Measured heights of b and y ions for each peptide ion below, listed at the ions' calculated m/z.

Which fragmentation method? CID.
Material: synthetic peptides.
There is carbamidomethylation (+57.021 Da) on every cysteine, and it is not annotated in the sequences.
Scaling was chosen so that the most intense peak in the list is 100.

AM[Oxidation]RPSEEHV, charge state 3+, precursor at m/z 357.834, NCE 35
mz 118.0863 abund 6 "y1"
mz 188.0941 abund 4 "b3++"
mz 219.0798 abund 3 "b2"
mz 255.1452 abund 2 "y2"
mz 280.1365 abund 19 "b5++"
mz 344.6578 abund 5 "b6++"
mz 349.1612 abund 12 "y6++"
mz 375.1809 abund 5 "b3"
mz 384.1878 abund 5 "y3"
mz 409.1791 abund 3 "b7++"
mz 427.2118 abund 72 "y7++"
mz 477.7085 abund 70 "b8++"
mz 500.7295 abund 100 "y8++"
mz 513.2303 abund 4 "y4"
mz 600.2624 abund 5 "y5"
mz 697.3151 abund 3 "y6"
mz 817.3509 abund 2 "b7"

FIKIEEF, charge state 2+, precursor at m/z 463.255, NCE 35
mz 166.0863 abund 28 "y1"
mz 261.1598 abund 28 "b2"
mz 295.1288 abund 5 "y2"
mz 380.7156 abund 9 "b6++"
mz 389.2547 abund 6 "b3"
mz 424.1714 abund 2 "y3"
mz 502.3388 abund 4 "b4"
mz 537.2555 abund 5 "y4"
mz 631.3813 abund 17 "b5"
mz 665.3505 abund 100 "y5"
mz 760.4240 abund 58 "b6"
mz 778.4345 abund 5 "y6"

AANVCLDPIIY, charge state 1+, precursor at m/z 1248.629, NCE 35
mz 505.3021 abund 6 "y4"
mz 516.2235 abund 3 "b5"
mz 620.3290 abund 2 "y5"
mz 629.3076 abund 5 "b6"
mz 733.4131 abund 2 "y6"
mz 744.3345 abund 30 "b7"
mz 893.4437 abund 4 "y7"
mz 954.4713 abund 34 "b9"
mz 992.5121 abund 2 "y8"
mz 1067.5554 abund 100 "b10"
mz 1106.5551 abund 1 "y9"

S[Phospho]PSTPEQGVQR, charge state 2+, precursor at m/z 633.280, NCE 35
mz 265.0584 abund 9 "b2"
mz 303.1775 abund 7 "y2"
mz 352.0904 abund 2 "b3"
mz 402.2459 abund 3 "y3"
mz 407.2143 abund 17 "y7++"
mz 453.1381 abund 15 "b4"
mz 457.7382 abund 7 "y8++"
mz 459.2674 abund 10 "y4"
mz 501.2542 abund 14 "y9++"
mz 550.1909 abund 8 "b5"
mz 587.3260 abund 11 "y5"
mz 679.2335 abund 3 "b6"
mz 807.2921 abund 2 "b7"
mz 813.4213 abund 100 "y7"
mz 914.4690 abund 8 "y8"
mz 963.3819 abund 2 "b9"
mz 1001.5010 abund 3 "y9"
mz 1091.4406 abund 2 "b10"

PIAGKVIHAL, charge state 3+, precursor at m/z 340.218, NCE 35
mz 132.1019 abund 12 "y1"
mz 203.1390 abund 13 "y2"
mz 211.1441 abund 18 "b2"
mz 227.1446 abund 1 "y4++"
mz 234.1525 abund 6 "b5++"
mz 276.6788 abund 37 "y5++"
mz 282.1812 abund 7 "b3"
mz 283.6867 abund 9 "b6++"
mz 340.1979 abund 2 "y3"
mz 369.2371 abund 1 "y7++"
mz 404.7556 abund 84 "y8++"
mz 408.7581 abund 25 "b8++"
mz 444.2767 abund 38 "b9++"
mz 453.2820 abund 100 "y4"
mz 461.2976 abund 40 "y9++"
mz 467.2976 abund 15 "b5"
mz 552.3504 abund 7 "y5"
mz 566.3661 abund 1 "b6"

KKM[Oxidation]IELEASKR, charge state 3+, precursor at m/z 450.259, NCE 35
mz 129.1022 abund 3 "b2++"
mz 175.1190 abund 4 "y1"
mz 231.1452 abund 7 "y4++"
mz 295.6665 abund 4 "y5++"
mz 303.2139 abund 9 "y2"
mz 352.2085 abund 23 "y6++"
mz 380.2253 abund 10 "b6++"
mz 390.2459 abund 16 "y3"
mz 404.2326 abund 9 "b3"
mz 416.7298 abund 4 "y7++"
mz 444.7466 abund 100 "b7++"
mz 461.2831 abund 17 "y4"
mz 473.2718 abund 1 "y8++"
mz 480.2652 abund 1 "b8++"
mz 546.7896 abund 11 "y9++"
mz 587.8287 abund 7 "b10++"
mz 590.3256 abund 13 "y5"
mz 610.8370 abund 33 "y10++"
mz 646.3593 abund 6 "b5"
mz 703.4097 abund 4 "y6"
mz 759.4433 abund 3 "b6"
mz 832.4523 abund 3 "y7"

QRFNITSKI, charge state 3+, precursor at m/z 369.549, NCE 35
mz 132.1019 abund 13 "y1"
mz 216.6213 abund 4 "b3++"
mz 224.6419 abund 9 "y4++"
mz 260.1969 abund 4 "y2"
mz 273.6428 abund 10 "b4++"
mz 281.1840 abund 6 "y5++"
mz 285.1670 abund 3 "b2"
mz 330.1848 abund 43 "b5++"
mz 338.2054 abund 3 "y6++"
mz 347.2289 abund 33 "y3"
mz 380.7086 abund 9 "b6++"
mz 411.7396 abund 6 "y7++"
mz 432.2354 abund 1 "b3"
mz 448.2766 abund 100 "y4"
mz 488.2722 abund 17 "b8++"
mz 489.7902 abund 3 "y8++"
mz 546.2783 abund 34 "b4"
mz 561.3607 abund 4 "y5"
mz 659.3624 abund 4 "b5"

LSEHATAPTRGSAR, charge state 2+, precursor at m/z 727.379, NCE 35
mz 246.1561 abund 1 "y2"
mz 333.1881 abund 2 "y3"
mz 372.7092 abund 2 "y7++"
mz 390.2096 abund 5 "y4"
mz 408.2278 abund 2 "y8++"
mz 467.2249 abund 6 "b4"
mz 494.2701 abund 3 "y10++"
mz 532.7778 abund 4 "b10++"
mz 538.2620 abund 12 "b5"
mz 546.3107 abund 3 "y5"
mz 561.2885 abund 1 "b11++"
mz 562.7996 abund 100 "y11++"
mz 604.8046 abund 2 "b12++"
mz 627.3209 abund 6 "y12++"
mz 639.3097 abund 9 "b6"
mz 640.3231 abund 3 "b13++"
mz 647.3583 abund 2 "y6"
mz 670.8369 abund 8 "y13++"
mz 710.3468 abund 26 "b7"
mz 744.4111 abund 7 "y7"
mz 815.4482 abund 4 "y8"
mz 916.4959 abund 7 "y9"
mz 987.5330 abund 3 "y10"
mz 1064.5483 abund 6 "b10"
mz 1208.6018 abund 1 "b12"
mz 1279.6389 abund 8 "b13"

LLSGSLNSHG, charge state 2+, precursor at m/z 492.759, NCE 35
mz 213.0982 abund 1 "y2"
mz 227.1754 abund 24 "b2"
mz 300.1302 abund 2 "y3"
mz 314.2074 abund 4 "b3"
mz 371.2289 abund 13 "b4"
mz 379.6750 abund 10 "y8++"
mz 414.1732 abund 6 "y4"
mz 436.2170 abund 6 "y9++"
mz 455.2431 abund 9 "b9++"
mz 458.2609 abund 5 "b5"
mz 527.2573 abund 5 "y5"
mz 571.3450 abund 2 "b6"
mz 614.2892 abund 7 "y6"
mz 671.3107 abund 11 "y7"
mz 758.3428 abund 100 "y8"
mz 871.4268 abund 2 "y9"

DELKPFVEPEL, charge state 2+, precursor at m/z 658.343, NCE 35
mz 245.0768 abund 6 "b2"
mz 261.1445 abund 3 "y2"
mz 358.1609 abund 56 "b3"
mz 479.7658 abund 1 "y8++"
mz 486.2558 abund 12 "b4"
mz 487.2399 abund 19 "y4"
mz 528.2740 abund 5 "b9++"
mz 536.3079 abund 7 "y9++"
mz 583.3086 abund 9 "b5"
mz 586.3083 abund 3 "y5"
mz 592.7953 abund 27 "b10++"
mz 600.8292 abund 7 "y10++"
mz 730.3770 abund 5 "b6"
mz 733.3767 abund 1 "y6"
mz 829.4454 abund 31 "b7"
mz 830.4294 abund 45 "y7"
mz 958.4880 abund 100 "b8"
mz 1055.5408 abund 2 "b9"
mz 1071.6085 abund 4 "y9"
mz 1184.5834 abund 3 "b10"

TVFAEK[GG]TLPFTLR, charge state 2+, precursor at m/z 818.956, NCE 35
mz 288.2030 abund 2 "y2"
mz 348.1918 abund 2 "b3"
mz 389.2507 abund 4 "y3"
mz 419.2289 abund 1 "b4"
mz 536.3191 abund 3 "y4"
mz 545.3244 abund 3 "y8++"
mz 548.2715 abund 3 "b5"
mz 609.8457 abund 2 "y9++"
mz 633.3719 abund 100 "y5"
mz 645.3643 abund 12 "y10++"
mz 718.8984 abund 38 "y11++"
mz 731.9006 abund 1 "b12++"
mz 746.4559 abund 20 "y6"
mz 768.4327 abund 2 "y12++"
mz 790.4094 abund 21 "b6"
mz 847.5036 abund 30 "y7"
mz 891.4570 abund 5 "b7"
mz 1004.5411 abund 33 "b8"
mz 1089.6415 abund 12 "y8"
mz 1101.5939 abund 1 "b9"
mz 1218.6841 abund 7 "y9"
mz 1248.6624 abund 3 "b10"
mz 1289.7212 abund 4 "y10"
mz 1349.7100 abund 3 "b11"
mz 1436.7897 abund 3 "y11"
mz 1462.7941 abund 4 "b12"

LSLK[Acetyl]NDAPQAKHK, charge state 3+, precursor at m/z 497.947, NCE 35
mz 201.1234 abund 9 "b2"
mz 284.1717 abund 6 "y2"
mz 354.7112 abund 10 "y6++"
mz 357.1951 abund 2 "b6++"
mz 390.2298 abund 42 "y7++"
mz 447.7432 abund 3 "y8++"
mz 483.3038 abund 2 "y4"
mz 484.3130 abund 6 "b4"
mz 504.7647 abund 5 "y9++"
mz 589.8174 abund 21 "y10++"
mz 604.8353 abund 1 "b11++"
mz 611.3624 abund 2 "y5"
mz 646.3595 abund 100 "y11++"
mz 673.3647 abund 4 "b12++"
mz 689.8755 abund 73 "y12++"
mz 708.4152 abund 7 "y6"
mz 713.3828 abund 19 "b6"
mz 779.4523 abund 2 "y7"
mz 784.4199 abund 3 "b7"

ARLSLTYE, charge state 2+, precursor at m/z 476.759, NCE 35
mz 148.0604 abund 22 "y1"
mz 228.1455 abund 5 "b2"
mz 311.1237 abund 82 "y2"
mz 341.2296 abund 5 "b3"
mz 403.2320 abund 18 "b7++"
mz 412.1714 abund 24 "y3"
mz 428.2616 abund 7 "b4"
mz 441.2400 abund 1 "y7++"
mz 525.2555 abund 6 "y4"
mz 541.3456 abund 39 "b5"
mz 612.2875 abund 3 "y5"
mz 642.3933 abund 94 "b6"
mz 725.3716 abund 8 "y6"
mz 805.4567 abund 100 "b7"